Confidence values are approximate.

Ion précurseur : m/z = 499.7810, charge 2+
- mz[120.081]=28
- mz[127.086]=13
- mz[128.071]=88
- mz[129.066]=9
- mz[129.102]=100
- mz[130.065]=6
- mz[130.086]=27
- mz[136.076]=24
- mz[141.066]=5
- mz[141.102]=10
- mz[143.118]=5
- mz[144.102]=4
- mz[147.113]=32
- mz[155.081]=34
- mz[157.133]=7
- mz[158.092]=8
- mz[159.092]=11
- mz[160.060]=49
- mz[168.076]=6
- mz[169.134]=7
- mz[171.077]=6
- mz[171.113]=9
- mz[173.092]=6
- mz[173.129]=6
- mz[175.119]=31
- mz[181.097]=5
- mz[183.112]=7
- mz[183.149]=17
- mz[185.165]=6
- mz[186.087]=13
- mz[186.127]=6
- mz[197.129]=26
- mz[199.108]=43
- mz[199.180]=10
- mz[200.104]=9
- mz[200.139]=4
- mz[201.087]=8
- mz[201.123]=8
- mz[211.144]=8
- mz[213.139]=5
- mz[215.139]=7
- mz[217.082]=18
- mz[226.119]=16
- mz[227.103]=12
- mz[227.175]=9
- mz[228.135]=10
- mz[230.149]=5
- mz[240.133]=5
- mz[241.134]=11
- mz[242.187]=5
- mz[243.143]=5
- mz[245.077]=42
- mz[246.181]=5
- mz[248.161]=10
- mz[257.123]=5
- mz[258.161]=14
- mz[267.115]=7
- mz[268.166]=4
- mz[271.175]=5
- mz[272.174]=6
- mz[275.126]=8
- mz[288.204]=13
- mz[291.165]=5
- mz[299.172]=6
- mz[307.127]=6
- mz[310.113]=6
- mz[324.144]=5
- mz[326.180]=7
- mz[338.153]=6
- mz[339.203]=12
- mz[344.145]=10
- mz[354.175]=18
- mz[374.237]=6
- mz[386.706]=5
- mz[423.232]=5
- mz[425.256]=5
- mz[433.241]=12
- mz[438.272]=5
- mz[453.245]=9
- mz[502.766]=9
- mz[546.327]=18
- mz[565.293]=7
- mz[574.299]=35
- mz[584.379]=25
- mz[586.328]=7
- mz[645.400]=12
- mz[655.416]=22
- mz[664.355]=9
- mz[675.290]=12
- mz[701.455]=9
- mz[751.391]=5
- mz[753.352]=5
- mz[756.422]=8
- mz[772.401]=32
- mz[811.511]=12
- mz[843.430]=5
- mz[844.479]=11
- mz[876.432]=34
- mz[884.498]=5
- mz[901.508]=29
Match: PGAQVLNATK (strong)
Formula: C43H75N13O14 | Monoisotopic mass: 997.5556 Da | Mass error: -8.2 ppm | Bond coverage: 8 of 9 | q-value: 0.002
Peak assignments: 127.086 -> a2 | 129.102 -> y1-18 | 130.086 -> y1-17 | 147.113 -> y1 | 155.081 -> b2 | 226.119 -> b3 | 230.149 -> y2-18 | 248.161 -> y2 | 326.180 -> a4 | 354.175 -> b4 | 433.241 -> y4 | 453.245 -> b5 | 546.327 -> y5 | 645.400 -> y6 | 756.422 -> y7-17 | 844.479 -> y8 | 901.508 -> y9

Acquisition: The proteins underwent trypsin digestion. Fragment spectra were generated by HCD and measured on Q Exactive HF.